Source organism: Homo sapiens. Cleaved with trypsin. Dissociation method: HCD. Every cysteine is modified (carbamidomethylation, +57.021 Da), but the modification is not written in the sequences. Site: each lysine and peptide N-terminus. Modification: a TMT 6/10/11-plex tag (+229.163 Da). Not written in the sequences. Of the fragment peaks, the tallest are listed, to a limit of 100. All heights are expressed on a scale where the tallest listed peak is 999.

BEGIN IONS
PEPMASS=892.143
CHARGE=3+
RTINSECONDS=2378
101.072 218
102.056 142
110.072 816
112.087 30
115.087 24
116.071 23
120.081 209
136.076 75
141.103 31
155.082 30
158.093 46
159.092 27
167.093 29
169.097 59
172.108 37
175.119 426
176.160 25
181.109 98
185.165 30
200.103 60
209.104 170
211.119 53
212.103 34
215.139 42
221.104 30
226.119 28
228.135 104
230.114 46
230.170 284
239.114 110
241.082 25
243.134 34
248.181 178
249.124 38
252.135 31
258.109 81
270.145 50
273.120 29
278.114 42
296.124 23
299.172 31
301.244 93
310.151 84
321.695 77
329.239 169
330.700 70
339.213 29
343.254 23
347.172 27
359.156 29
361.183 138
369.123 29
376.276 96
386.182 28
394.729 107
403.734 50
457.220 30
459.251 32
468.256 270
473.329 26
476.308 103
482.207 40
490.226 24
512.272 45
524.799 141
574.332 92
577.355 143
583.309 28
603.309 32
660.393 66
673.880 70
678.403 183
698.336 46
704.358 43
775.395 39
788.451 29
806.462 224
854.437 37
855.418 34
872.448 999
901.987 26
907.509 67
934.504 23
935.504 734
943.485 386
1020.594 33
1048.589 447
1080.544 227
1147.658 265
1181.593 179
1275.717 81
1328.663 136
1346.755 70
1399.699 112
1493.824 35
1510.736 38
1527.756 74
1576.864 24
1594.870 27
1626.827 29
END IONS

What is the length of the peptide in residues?
22 residues long.

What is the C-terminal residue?
The residue is arginine (R).

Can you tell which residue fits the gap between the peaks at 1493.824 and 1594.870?
Here the gap is 101.046, a match for threonine (T) with its residue mass of 101.048.

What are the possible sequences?
VFTTQELVQAFTHAPATLEADR
Match probability: 0.99
Runners-up: none in contention

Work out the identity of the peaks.
101.07 imm(Q) | 102.06 imm(E) | 110.07 imm(H) | 112.09 imm(R-17) | 120.08 imm(F) | 141.10 internal AP-28 | 158.09 y1-17 | 169.10 internal AP | 172.11 internal QA-28 | 175.12 y1 | 181.11 internal HA-28 | 200.10 internal QA | 209.10 internal HA | 211.12 internal TH-28 | 212.10 internal TQ-18 | 215.14 internal TL | 221.10 internal TH-18 | 228.14 internal VQ | 230.11 internal TQ | 230.17 intact tag | 239.11 internal TH | 243.13 internal EL | 249.12 internal FT | 252.14 internal PAT-18 | 258.11 internal QE | 270.15 internal PAT | 273.12 y2-17 | 299.17 internal VQA | 301.24 a1 | 310.15 internal THA | 329.24 b1 | 347.17 internal QAF | 359.16 internal TQE | 361.18 y3 | 386.18 internal FTH | 457.22 internal AFTH | 476.31 b2 | 490.23 y4 | 512.27 internal PATLE | 577.36 b3 | 583.31 internal PATLEA | 603.31 y5 | 660.39 b4-18 | 678.40 b4 | 704.36 y6 | 775.40 y7 | 788.45 b5-18 | 806.46 b5 | 854.44 y8-18 | 855.42 y8-17 | 872.45 y8 | 901.99 b14^2 | 907.51 a6 | 935.50 b6 | 943.49 y9 | 1020.59 a7 | 1048.59 b7 | 1080.54 y10 | 1147.66 b8 | 1181.59 y11 | 1275.72 b9 | 1328.66 y12 | 1346.76 b10 | 1399.70 y13 | 1493.82 b11 | 1510.74 y14-17 | 1527.76 y14 | 1576.86 b12-18 | 1594.87 b12 | 1626.83 y15

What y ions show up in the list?
y1, y3, y4, y5, y6, y7, y8, y9, y10, y11, y12, y13, y14 and y15.

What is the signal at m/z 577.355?
m/z 577.355 corresponds to b3, i.e. the first 3 residues (VFT), charge 1+.